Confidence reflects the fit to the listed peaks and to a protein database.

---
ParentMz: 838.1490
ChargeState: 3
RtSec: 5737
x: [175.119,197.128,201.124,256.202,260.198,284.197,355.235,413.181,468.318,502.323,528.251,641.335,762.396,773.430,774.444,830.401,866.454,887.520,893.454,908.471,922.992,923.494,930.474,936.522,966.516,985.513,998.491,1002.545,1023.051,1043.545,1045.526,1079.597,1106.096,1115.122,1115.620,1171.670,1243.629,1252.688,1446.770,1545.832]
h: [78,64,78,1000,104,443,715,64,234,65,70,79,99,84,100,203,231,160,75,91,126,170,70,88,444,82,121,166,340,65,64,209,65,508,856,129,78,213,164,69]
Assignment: (+57.02)-LLALLSLGEVGHHIDLSGQLELK, 0.75
Precursor neutral mass: 2511.425 Da
Fragment assignments: y2 at 260.198; y4 at 502.323; y7 at 774.444; y8 at 887.520; y9 at 1002.545; y10 at 1115.620; y11 at 1252.688; y13 at 1446.770; y14 at 1545.832; y14 2+ at 773.430; y16 2+ at 866.454; y17 2+ at 922.992; y18 2+ at 966.516; y19 2+ at 1023.051; y20 2+ at 1079.597; y21 2+ at 1115.122; y22 2+ at 1171.670; b2 at 284.197; b3 at 355.235; b4 at 468.318; y9-NH3 at 985.513; y21-H2O 2+ at 1106.096; a2 at 256.202; internal-LS at 201.124; y17 2+ isotope at 923.494

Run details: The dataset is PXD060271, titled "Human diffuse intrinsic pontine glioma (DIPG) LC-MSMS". The sample material stems from Homo sapiens. Experimental condition: material: cells; extract: anti-Flag immunoprecipitation. The protease used was trypsin. Fragment spectra were generated by HCD and measured on Q Exactive HF.